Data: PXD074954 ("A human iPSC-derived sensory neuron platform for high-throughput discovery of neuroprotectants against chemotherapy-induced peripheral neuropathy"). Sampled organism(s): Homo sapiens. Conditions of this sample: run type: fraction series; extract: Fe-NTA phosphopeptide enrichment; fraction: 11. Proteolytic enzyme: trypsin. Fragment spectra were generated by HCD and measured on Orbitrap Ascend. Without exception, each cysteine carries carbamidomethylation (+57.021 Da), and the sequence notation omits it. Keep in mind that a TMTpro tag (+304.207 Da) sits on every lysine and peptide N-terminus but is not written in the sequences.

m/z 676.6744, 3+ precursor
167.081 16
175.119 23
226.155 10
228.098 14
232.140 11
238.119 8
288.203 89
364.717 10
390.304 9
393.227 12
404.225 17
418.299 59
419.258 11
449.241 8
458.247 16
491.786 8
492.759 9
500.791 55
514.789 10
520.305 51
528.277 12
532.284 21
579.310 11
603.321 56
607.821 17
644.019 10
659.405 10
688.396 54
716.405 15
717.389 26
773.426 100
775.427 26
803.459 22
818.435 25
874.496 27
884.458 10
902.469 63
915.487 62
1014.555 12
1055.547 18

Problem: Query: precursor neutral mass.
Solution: A neutral mass of 2027.001 Da follows from (m/z − 1.00728) × 3.

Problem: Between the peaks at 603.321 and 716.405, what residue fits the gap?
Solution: A gap of 113.084 fits leucine or isoleucine (L/I), residue mass 113.084.

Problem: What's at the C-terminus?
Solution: R, that is, arginine.

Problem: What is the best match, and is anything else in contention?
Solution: NTPASAS(+79.97)LEGLAQTAGR (0.95)

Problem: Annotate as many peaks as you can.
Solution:
y1 175.119
y2 232.140
y4 404.225
b1 419.258
b2 520.305
y5 532.284
y6 603.321
p-H3PO4 3+ 644.019
b4 688.396
y7 716.405
y8 773.426
b5 775.427
y9-H2O 884.458
y9 902.469
b7-H3PO4 915.487

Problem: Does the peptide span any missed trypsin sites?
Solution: No.

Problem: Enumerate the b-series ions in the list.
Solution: b1, b2, b4 and b5.

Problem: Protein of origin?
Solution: Transmembrane protein 237 (TMEM237, Q96Q45), residues 43 to 59.

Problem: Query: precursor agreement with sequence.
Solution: Against the calculated m/z of 676.6743, the error is +0.2 ppm.